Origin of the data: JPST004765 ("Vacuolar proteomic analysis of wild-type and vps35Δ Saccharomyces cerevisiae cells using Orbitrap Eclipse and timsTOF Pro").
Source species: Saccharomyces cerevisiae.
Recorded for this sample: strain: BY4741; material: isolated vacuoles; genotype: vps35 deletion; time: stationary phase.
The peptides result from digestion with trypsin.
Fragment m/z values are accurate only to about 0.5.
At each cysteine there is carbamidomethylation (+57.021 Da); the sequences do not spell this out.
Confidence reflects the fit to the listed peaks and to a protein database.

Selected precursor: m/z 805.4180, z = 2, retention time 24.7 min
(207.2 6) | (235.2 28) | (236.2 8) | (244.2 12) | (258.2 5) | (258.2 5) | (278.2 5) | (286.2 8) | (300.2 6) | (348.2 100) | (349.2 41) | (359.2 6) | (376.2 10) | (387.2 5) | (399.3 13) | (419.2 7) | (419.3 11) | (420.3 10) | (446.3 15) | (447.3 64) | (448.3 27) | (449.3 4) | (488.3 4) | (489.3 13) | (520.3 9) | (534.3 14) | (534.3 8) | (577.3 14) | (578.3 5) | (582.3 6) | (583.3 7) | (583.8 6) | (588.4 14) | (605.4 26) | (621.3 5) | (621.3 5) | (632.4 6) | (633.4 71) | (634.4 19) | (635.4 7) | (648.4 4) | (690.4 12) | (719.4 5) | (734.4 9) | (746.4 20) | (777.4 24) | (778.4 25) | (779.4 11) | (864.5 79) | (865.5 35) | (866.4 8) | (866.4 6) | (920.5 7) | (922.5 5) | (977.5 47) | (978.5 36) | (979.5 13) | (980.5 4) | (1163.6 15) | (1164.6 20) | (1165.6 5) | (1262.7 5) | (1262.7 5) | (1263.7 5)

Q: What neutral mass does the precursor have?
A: In daltons, 1608.821, from (m/z − 1.00728) × 2.

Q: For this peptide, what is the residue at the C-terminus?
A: Lysine, written K.

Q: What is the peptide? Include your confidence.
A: AYIVWISSIMSDPK
Chance of being right: 99%
Other contenders: none close

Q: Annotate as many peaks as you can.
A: a2 207.2, b2 235.2, y2 244.2, b3 348.2, y3 359.2, a4 419.3, y4 446.3, b4 447.3, b4 M+1 448.3, y9(2+) 489.3, y5 577.3, y5 M+1 578.3, y10(2+) 582.3, a5 605.4, b5 633.4, b5 M+1 634.4, y6 690.4, b6 746.4, y7 777.4, y8 864.5, y8 M+1 865.5, b8 920.5, y9 977.5, y9 M+1 978.5, y10 1163.6, b10 1164.6, b10 M+1 1165.6, y11 1262.7, y11 M+1 1263.7

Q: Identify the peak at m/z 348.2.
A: The peak at m/z 348.2 is assigned to b3, which represents the first 3 residues (AYI), charge 1+.

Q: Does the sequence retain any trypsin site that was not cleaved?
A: Missed cleavages: none.

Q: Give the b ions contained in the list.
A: b2, b3, b4, b5, b6, b8 and b10.

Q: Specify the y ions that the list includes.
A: y2, y3, y4, y5, y6, y7, y8, y9, y10 and y11.